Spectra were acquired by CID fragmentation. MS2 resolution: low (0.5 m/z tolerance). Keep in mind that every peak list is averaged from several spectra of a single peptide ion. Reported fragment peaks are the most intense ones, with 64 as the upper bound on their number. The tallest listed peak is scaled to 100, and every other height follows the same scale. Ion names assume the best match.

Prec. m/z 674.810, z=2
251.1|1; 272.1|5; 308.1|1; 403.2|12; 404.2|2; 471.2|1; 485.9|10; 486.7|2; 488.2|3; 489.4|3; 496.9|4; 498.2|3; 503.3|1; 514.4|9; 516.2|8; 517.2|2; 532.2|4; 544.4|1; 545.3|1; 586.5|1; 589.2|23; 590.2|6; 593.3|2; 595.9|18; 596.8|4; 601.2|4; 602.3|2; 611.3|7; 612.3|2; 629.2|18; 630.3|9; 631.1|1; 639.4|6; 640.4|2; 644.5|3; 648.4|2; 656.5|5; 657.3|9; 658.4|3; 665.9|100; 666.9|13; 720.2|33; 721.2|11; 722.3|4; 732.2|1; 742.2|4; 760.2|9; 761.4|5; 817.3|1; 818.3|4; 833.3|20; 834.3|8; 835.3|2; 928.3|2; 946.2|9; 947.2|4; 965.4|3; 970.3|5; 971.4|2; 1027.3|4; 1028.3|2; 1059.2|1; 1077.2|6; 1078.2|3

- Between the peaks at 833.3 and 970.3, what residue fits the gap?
  The gap equals 137.0 and corresponds to histidine (H), which has a residue mass of 137.1.

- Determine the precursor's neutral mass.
  Multiplying (m/z − 1.00728) by 2 gives a neutral mass of 1347.605 Da.

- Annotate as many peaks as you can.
  665.9 parent-H2O++, 720.2 y6, 589.2 y5, 833.3 y7, 595.9 y10++, 629.2 b6, 403.2 y3, 721.2 y6 M+1, 485.9 y8++, 760.2 b7, 514.4 y9++, 630.3 b6 M+1, 946.2 b9, 834.3 y7 M+1, 516.2 b5, 611.3 b6-H2O, 590.2 y5 M+1, 970.3 y8, 272.1 y2, 1027.3 y9, 947.2 b9 M+1, 601.2 a6, 742.2 b7-H2O, 532.2 y4, 498.2 b5-H2O, 488.2 a5, 517.2 b5 M+1, 1028.3 y9 M+1, 971.4 y8 M+1, 928.3 b9-H2O, 404.2 y3 M+1, 612.3 b6-H2O M+1, 817.3 b8

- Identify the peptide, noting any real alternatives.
  1. ASYGHLMGEMPR	secure

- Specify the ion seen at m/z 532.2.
  m/z 532.2 = y4; the last 4 residues (EMPR), charge 1+.

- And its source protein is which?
  Selenide, water dikinase (selD, P16456), residues 279 to 290.